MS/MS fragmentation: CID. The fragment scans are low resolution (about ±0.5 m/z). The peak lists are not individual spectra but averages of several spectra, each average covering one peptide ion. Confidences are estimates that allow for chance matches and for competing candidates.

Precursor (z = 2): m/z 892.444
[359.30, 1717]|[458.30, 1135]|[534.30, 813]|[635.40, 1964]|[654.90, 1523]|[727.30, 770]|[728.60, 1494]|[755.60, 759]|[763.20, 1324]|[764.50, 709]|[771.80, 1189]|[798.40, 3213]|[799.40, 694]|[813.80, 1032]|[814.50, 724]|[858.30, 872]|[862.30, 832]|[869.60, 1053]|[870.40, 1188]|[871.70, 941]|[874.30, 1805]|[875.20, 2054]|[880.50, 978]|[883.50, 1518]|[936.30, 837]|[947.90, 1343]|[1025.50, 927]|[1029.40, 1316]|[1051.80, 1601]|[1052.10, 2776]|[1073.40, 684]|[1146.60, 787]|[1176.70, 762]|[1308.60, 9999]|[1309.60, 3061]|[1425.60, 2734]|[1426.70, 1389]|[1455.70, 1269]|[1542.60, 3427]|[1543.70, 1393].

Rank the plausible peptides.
{"IQSFPWQVYFESPR": "high, 99%"}

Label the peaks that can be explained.
mz,ion
359.30,y3
635.40,y5
798.40,y6
1025.50,y8
1308.60,y10
654.90,y10++
1455.70,y11
728.60,y11++
1542.60,y12
771.80,y12++
1425.60,b11
880.50,y7-NH3
458.30,b4-H2O
869.60,b7-H2O
870.40,b7-NH3
883.50,prec-H2O++
799.40,y6 iso1
1309.60,y10 iso1
1426.70,b11 iso1
1543.70,y12 iso1

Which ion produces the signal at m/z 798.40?
The identity of the m/z 798.40 peak is y6: the last 6 residues (YFESPR), charge 1+.

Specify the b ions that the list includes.
b11.

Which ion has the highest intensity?
Ion y10 is the peak at m/z 1308.60: the last 10 residues (PWQVYFESPR), charge 1+.

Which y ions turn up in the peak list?
y3, y5, y6, y8, y10, y11 and y12.